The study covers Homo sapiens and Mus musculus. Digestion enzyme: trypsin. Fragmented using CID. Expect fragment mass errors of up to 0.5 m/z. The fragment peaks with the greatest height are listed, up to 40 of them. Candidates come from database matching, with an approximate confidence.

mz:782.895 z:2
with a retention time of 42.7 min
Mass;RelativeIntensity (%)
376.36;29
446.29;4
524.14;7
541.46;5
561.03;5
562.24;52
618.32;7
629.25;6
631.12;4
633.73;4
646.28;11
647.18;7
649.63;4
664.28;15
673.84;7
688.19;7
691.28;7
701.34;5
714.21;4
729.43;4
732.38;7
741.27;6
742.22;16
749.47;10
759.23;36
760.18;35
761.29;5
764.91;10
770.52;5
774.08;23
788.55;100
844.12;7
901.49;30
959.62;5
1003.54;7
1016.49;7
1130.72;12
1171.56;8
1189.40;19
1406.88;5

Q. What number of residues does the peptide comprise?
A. 11 amino acid residues.

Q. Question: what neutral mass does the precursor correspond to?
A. Taking the proton mass 1.00728 off the m/z and then multiplying by 2 gives 1563.775 Da.

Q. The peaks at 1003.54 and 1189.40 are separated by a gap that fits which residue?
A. Gap of 185.86 observed, consistent with residue mass 186.08 for tryptophan (W).

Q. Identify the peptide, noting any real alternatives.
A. FASENDLPEWK(+229.16) (99%)

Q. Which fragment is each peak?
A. 376.36 (y1); 562.24 (y2); 646.28 (b6-H2O); 664.28 (b6); 673.84 (y9++); 691.28 (y3); 749.47 (a7); 759.23 (b7-H2O); 770.52 (y4-H2O); 774.08 (parent-H2O++); 788.55 (y4); 901.49 (y5); 1003.54 (b9); 1016.49 (y6); 1130.72 (y7); 1171.56 (b10-H2O); 1189.40 (b10)

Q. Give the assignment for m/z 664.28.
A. The peak at m/z 664.28 is assigned to b6, which represents the first 6 residues (FASEND), charge 1+.

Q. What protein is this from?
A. Ran-specific GTPase-activating protein (RANBP1, P43487, Homo sapiens), residues 58 to 68; number of other genes with the same peptide: 2.

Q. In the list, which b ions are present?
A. b6, b9 and b10.